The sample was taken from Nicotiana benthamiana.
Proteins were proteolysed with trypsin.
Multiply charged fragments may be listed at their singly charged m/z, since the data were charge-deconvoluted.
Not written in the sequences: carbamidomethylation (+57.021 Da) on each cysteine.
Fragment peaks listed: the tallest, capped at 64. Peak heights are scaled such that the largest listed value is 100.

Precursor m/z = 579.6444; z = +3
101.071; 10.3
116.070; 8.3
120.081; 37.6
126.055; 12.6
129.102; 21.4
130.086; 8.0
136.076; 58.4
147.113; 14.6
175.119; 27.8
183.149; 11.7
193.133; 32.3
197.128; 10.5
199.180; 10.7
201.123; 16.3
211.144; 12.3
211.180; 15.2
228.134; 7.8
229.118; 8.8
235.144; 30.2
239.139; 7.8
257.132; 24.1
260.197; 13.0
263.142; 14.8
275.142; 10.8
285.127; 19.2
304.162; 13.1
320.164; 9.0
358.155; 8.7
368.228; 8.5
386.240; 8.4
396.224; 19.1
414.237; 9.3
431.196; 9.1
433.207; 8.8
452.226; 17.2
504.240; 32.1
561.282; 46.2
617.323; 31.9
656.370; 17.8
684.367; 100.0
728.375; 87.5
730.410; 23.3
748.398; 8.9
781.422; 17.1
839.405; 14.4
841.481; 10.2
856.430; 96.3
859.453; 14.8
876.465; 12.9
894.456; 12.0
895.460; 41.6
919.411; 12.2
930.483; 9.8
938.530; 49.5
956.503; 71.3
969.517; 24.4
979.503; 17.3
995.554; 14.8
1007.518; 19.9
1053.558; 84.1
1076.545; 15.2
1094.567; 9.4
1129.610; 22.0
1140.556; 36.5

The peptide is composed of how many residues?
Residue count: 15.

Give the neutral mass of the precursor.
1735.911 Da [(m/z − 1.00728) × 3].

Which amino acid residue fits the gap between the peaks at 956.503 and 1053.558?
The spacing comes out at 97.055. That corresponds to proline (P), residue mass 97.053.

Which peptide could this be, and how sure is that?
VRGEELPPELLAEER
Confidence: 99%
Not ruled out: none

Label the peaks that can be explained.
mz,ion
175.119,y1+
304.162,y2+
433.207,y3+
504.240,y4+
617.323,y5+
730.410,y6+
859.453,y7+
956.503,y8+
1053.558,y9+
684.367,b6+
781.422,b7+
1007.518,b9+
120.081,b2-NH3++
656.370,a6+

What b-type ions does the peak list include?
b6, b7 and b9.